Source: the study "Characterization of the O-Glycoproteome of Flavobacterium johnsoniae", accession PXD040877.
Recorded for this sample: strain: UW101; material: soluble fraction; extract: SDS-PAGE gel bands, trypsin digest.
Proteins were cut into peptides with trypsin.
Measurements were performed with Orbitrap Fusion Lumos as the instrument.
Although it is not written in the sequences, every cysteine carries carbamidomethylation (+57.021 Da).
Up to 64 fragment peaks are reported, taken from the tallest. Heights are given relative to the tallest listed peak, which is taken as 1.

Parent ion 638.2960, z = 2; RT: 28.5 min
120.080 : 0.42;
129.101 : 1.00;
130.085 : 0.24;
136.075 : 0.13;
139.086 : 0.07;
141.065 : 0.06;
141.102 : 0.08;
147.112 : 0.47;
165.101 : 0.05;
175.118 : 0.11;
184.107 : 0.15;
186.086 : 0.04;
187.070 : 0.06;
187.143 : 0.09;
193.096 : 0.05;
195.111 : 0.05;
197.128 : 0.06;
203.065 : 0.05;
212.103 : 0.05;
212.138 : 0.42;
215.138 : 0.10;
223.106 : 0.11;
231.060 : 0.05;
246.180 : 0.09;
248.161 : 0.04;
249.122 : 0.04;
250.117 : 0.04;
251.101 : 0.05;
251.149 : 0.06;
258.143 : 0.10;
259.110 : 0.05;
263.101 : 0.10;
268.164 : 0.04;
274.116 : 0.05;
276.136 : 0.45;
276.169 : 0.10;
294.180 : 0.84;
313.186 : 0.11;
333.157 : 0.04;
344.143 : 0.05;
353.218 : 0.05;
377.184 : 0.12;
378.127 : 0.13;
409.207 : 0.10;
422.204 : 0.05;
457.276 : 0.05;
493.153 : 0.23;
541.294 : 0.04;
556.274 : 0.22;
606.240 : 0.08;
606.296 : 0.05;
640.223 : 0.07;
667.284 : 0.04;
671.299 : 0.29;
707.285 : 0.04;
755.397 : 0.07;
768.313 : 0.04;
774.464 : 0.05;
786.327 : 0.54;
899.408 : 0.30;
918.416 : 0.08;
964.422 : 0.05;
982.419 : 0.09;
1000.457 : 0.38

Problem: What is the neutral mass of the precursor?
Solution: First m/z − 1.00728, then × 2: 1274.577 Da.

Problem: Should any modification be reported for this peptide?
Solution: Yes. Reportable: oxidation on M1 and deamidation on N5.

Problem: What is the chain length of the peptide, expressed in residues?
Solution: A total of 10 residues.

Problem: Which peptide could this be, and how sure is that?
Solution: M(ox)KTLN(deam)DFDFK (confidence 0.99)

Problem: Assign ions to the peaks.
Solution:
y1-H2O 129.10
y2 294.18
y6 786.33
y1 147.11
b2 276.14
immonium F 120.08
b2-CH4SO 212.14
y8 1000.46
y7 899.41
y5 671.30
y1-NH3 130.09
internal N(deam)DFD 493.15
y4 556.27
internal N(deam)DF 378.13
b3 377.18
b3-CH4SO 313.19
y3 409.21
y2-H2O 276.17
internal DF 263.10
internal TL 215.14
b8 982.42
internal TL-CO 187.14
b8-CH4SO 918.42
internal TL-H2O 197.13
internal LN(deam)D 344.14
precursor-CH4SO++ 606.30
internal N(deam)D 231.06
b2-NH3 259.11
internal N(deam)D-CO 203.07
b5-CH4SO 541.29
y6-H2O 768.31